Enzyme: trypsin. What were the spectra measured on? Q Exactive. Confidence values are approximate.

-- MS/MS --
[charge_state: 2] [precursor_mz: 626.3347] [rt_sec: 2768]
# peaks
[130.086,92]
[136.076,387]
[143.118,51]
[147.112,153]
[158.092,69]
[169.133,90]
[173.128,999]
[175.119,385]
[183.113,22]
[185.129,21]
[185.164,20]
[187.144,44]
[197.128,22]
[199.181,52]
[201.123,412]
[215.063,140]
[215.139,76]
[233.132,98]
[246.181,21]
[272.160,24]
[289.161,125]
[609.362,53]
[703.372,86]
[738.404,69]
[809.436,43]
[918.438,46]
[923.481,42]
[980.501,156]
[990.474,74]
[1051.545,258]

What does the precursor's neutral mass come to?
With 1.00728 as the proton mass, (m/z − 1.00728) × 2 = 1250.655 Da.

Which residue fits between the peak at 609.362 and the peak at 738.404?
That is a gap of 129.042, so it matches glutamate (E) (residue mass 129.043).

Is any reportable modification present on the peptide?
No, none.

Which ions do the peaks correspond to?
147.112 is y1 +K, 246.181 is y2 +V, 609.362 is y5 +YTV, 738.404 is y6 +E, 809.436 is y7 +A, 923.481 is y8 +N, 980.501 is y9 +G, 1051.545 is y10 +A, 201.123 is b2 +SL, 272.160 is b3 +A, 130.086 is y1-NH3, 183.113 is b2-H2O, 173.128 is a2, 185.129 is int(LA), 136.076 is imm(Y)

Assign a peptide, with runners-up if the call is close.
SLAGNAEYTVVK
Confidence: very high, 99%

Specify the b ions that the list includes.
b2 and b3.